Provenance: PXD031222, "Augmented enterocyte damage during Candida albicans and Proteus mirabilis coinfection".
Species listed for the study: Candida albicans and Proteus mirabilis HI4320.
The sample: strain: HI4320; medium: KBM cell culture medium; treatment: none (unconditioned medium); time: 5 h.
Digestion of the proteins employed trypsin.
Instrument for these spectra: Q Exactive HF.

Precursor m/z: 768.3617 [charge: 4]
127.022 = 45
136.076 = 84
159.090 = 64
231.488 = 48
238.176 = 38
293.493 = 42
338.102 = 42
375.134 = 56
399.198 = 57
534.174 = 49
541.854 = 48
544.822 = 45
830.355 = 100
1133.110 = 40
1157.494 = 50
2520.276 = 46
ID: MDQFMDWLATQYVTALNVIHYMHDK
ID confidence: possible, 60%
Could also be: nothing close
Ions assigned: 399.198 (y3 +HDK), 830.355 (y6 +HYM), 375.134 (b3 +MDQ), 136.076 (imm(Y)), 159.090 (imm(W))